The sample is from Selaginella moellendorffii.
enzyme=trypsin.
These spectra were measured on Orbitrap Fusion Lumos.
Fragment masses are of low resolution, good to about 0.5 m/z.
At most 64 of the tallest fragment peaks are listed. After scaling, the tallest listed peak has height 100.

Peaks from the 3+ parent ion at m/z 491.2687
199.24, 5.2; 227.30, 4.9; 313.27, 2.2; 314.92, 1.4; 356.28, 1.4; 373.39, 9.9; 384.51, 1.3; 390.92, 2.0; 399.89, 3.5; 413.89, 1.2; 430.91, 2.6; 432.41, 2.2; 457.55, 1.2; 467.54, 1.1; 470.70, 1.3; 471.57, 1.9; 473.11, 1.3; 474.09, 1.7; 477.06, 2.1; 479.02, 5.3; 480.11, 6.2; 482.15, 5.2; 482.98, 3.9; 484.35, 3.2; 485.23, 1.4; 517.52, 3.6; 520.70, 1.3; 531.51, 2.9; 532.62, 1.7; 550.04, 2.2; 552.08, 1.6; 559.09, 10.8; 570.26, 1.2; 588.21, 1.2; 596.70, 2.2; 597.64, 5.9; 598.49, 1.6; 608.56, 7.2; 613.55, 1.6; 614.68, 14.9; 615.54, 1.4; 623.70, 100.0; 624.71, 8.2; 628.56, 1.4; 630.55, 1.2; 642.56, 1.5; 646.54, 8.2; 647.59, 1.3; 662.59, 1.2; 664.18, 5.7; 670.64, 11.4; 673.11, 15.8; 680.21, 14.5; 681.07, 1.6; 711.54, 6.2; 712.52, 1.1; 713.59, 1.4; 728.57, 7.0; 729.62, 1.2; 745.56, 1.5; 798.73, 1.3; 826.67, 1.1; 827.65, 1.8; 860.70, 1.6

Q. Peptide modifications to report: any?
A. None to report.

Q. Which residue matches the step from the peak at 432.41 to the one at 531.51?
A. The two peaks differ by 99.10; this matches valine (V), residue mass 99.07.

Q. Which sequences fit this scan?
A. LLEEGYHVVGTVR
P(correct): 99%
Runners-up: none close

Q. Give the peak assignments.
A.
* 432.41 = y4
* 531.51 = y5
* 559.09 = y10^2
* 623.70 = y11^2
* 680.21 = y12^2
* 227.30 = b2
* 199.24 = a2
* 614.68 = y11-H2O^2 or y11-NH3^2

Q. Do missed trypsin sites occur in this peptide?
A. Missed cleavages: none.

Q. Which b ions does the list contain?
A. b2.

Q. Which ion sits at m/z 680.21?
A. The ion at m/z 680.21 is y12^2, corresponding to the last 12 residues (LEEGYHVVGTVR), charge 2+.

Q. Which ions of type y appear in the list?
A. y4, y5, y10, y11 and y12.